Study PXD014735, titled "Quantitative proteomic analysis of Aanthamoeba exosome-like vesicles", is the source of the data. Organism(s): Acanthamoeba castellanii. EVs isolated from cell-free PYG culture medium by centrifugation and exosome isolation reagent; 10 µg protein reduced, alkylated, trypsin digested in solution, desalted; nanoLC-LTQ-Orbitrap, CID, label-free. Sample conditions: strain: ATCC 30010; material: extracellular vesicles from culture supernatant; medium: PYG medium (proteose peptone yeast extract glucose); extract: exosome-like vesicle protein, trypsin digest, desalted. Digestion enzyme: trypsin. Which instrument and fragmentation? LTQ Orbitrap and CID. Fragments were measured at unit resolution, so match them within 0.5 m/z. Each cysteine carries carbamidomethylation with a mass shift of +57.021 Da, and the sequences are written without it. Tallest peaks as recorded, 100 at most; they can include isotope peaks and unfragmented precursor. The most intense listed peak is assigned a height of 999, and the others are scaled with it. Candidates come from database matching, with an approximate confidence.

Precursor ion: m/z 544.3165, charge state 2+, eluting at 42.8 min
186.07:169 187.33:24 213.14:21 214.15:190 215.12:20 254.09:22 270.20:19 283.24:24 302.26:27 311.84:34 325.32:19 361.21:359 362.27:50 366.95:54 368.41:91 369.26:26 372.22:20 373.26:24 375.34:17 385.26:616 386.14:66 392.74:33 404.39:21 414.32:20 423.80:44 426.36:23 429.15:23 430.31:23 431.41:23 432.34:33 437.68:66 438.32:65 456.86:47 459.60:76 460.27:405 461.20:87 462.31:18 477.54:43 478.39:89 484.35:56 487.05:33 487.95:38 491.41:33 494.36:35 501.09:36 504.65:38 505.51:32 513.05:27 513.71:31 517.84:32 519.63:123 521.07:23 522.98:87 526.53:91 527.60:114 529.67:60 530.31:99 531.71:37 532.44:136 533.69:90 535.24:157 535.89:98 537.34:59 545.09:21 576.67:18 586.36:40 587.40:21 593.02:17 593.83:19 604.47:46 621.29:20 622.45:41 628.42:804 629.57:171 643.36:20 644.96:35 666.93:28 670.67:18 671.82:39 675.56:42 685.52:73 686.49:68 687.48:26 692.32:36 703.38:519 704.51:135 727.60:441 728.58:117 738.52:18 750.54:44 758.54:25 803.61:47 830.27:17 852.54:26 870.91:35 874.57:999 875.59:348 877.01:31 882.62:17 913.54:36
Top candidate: NVFVSGVPIR (prob. 99%)
Elemental formula: C50H82N14O13
Calculated mass: 1086.6186 Da
Precursor error: -0.1 ppm
Share of listed intensity explained: 66%
Bond coverage: 6 of 9
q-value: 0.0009
Source protein: Inosineuridine preferring nucleoside hydrolase family protein (ACA1_101060, L8GG65)
Location: 211-220
Residues whose order the peaks leave open: N1-V2, S5-G6, P8-I9
Identified fragments:
385.26	y3
484.35	y4
628.42	y6
727.60	y7
874.57	y8
214.15	b2
361.21	b3
460.27	b4
703.38	b7
913.54	b9
478.39	y9-H2O(2+)
530.31	b5-NH3
586.36	b6-H2O
186.07	a2
432.34	a4
535.24	precursor-H2O(2+)
362.27	b3 iso1
386.14	y3 iso1
461.20	b4 iso1
629.57	y6 iso1
704.51	b7 iso1
728.58	y7 iso1
875.59	y8 iso1